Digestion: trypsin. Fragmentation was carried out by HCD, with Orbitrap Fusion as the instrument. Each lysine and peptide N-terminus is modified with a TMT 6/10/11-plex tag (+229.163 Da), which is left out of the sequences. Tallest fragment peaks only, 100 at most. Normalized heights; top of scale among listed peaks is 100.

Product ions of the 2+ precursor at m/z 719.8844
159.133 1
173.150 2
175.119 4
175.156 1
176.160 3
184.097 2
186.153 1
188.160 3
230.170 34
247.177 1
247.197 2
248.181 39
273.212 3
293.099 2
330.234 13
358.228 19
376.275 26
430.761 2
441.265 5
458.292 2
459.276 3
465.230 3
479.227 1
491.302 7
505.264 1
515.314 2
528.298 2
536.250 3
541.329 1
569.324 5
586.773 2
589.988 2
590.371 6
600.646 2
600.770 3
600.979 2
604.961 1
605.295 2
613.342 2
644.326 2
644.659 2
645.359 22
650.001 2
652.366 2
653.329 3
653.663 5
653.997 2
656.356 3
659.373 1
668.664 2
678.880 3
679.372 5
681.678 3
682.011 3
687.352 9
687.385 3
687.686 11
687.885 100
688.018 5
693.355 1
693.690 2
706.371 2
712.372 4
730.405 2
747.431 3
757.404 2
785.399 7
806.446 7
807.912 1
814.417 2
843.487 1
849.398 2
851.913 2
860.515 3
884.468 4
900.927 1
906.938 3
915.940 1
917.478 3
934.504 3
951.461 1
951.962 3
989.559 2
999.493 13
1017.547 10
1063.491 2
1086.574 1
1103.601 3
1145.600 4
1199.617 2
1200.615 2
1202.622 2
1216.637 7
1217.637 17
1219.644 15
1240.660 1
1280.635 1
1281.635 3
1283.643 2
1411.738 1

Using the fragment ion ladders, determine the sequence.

The precursor is at m/z 719.8844, its charge is 2+, and its neutral mass is 1437.754 Da.

y series read C-terminus first; origin at water plus a proton (19.018):
y1 376.275: +357.257 = K(+229.16)
y2 491.302: +115.027 = D
y3 590.371: +99.069 = V
y5 806.446: +216.075 = tentatively C + L/I, or D + T, or E + S, order unknown
y6 934.504: +128.058 = Q
Last y ion to MH+: 504.26 = tentatively M(+15.99) + Q, after taking off the terminal +229.16, order unknown

Reading the b ions from the N-terminus, with a proton (1.007) as the start:
b1 358.228: +357.221 = Q with the terminal +229.16
b2 505.264: +147.036 = M(+15.99)
b 849.398: +344.134 = a stretch that the mass alone does not identify
b 1063.491: +214.093 = tentatively D + V, order unknown
Gap from the last b ion to MH+ - H2O: 357.26 = K(+229.16)

These steps get as far as QM(ox)Q{216.075}VDK, leaving the gaps open.

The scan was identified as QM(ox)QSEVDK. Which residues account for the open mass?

Gap 216.075 -> SE (216.075)
The peptide's calculated mass is 1437.754 Da.

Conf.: 99%
Marked peaks: {"687.885": "parent-CH4SO²⁺", "230.170": "intact tag", "376.275": "y1", "358.228": "b1", "999.493": "b7-CH4SO", "330.234": "a1", "1017.547": "y7-CH4SO", "785.399": "b5-CH4SO", "806.446": "y5", "491.302": "y2", "590.371": "y3", "441.265": "b2-CH4SO", "569.324": "b3-CH4SO", "884.468": "b6-CH4SO", "934.504": "y6", "656.356": "b4-CH4SO", "917.478": "y6-NH3", "1063.491": "b7", "849.398": "b5", "505.264": "b2"}